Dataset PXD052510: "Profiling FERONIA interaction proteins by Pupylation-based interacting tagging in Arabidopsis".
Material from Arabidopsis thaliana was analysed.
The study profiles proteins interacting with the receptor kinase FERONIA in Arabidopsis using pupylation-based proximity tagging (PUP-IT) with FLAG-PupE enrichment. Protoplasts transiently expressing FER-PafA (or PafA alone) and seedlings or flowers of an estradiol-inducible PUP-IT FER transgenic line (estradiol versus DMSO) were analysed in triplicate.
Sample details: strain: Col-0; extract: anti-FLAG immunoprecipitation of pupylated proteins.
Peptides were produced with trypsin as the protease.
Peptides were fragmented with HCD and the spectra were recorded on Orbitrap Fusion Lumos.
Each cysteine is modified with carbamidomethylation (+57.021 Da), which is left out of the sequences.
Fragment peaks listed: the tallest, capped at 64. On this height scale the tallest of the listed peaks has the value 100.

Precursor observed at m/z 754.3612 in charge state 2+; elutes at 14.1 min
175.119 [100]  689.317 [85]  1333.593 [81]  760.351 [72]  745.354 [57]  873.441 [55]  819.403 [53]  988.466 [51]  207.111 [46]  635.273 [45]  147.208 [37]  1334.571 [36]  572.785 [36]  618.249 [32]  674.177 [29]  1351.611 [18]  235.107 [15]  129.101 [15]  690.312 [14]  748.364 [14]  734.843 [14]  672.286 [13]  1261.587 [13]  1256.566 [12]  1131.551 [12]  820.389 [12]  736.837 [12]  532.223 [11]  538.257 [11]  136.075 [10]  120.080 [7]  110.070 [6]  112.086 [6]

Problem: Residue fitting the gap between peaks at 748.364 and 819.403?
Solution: Measured gap 71.039 versus residue mass 71.037: a match to alanine (A).

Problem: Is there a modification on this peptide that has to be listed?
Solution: Negative.

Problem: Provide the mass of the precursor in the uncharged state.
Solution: 1506.708 Da, which is the difference m/z − 1.00728 multiplied by 2.

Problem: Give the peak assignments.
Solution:
112.086  imm. R-NH3
120.080  imm. F
175.119  y1
207.111  a2
235.107  b2
572.785  y11^2
618.249  b5-NH3
635.273  b5
672.286  y7-NH3
689.317  y7
745.354  parent-H2O^2
748.364  b6
760.351  y8
819.403  b7
873.441  y9
988.466  y10
1131.551  b11
1256.566  y12-NH3
1333.593  b13

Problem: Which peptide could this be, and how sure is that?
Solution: SFERDIAPSAGSDR
Chance of being right: 99%
Other contenders: n/a

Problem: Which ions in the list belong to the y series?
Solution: y1, y7, y8, y9, y10 and y11.

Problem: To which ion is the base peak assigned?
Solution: Ion y1 is the peak at m/z 175.119: the last residue (R), charge 1+.